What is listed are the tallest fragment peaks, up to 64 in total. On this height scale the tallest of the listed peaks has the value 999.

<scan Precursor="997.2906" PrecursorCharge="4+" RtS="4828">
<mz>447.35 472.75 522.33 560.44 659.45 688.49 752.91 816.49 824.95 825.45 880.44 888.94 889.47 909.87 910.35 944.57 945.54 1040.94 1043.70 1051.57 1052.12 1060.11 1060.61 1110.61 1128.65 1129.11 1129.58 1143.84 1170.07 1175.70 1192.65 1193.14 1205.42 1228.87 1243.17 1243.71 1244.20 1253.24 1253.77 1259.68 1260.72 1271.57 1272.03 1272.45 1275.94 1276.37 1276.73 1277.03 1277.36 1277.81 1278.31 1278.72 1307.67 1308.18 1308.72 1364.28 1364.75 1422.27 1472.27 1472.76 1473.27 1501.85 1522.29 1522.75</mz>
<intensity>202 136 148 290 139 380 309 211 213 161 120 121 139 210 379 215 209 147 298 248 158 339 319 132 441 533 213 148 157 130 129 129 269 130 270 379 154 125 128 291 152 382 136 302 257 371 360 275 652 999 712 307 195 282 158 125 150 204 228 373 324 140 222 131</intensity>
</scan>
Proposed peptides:
  [TMTpro]-AALQQQVTDLETQHQTLQGEEEK[TMTpro]LTLAAQR | confident, 99%
Modifications: a TMTpro tag on the N-terminus and a TMTpro tag on K23
Molecular formula: C158[13C]14H287N45[15N]4O58
Matched intensity: 36%
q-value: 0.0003
Precursor neutral mass: 3985.133 Da
Explained peaks: 447.35 (b2), 560.44 (b3), 659.45 (y6), 688.49 (b4), 752.91 (y17+++), 816.49 (b5), 944.57 (b6), 1043.70 (b7), 1060.11 (y16++), 1129.11 (y17++), 1143.84 (b25+++), 1170.07 (b18++), 1193.14 (y18++), 1228.87 (b28+++), 1243.17 (y19++), 1253.77 (b20-H2O++), 1259.68 (b9), 1260.72 (b9 isotope), 1271.57 (b29+++), 1308.18 (y20++), 1364.28 (y21++), 1472.76 (y23++), 1501.85 (b11), 1522.29 (y24++)

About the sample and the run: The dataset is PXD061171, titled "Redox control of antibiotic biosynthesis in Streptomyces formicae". The sample under study is from Streptomyces formicae. Sample conditions: material: whole-cell biomass; medium: SFM agar; time: 5 days growth. The protease here was trypsin. Setup: Orbitrap Eclipse, CID. Fragment m/z values are accurate only to about 0.5.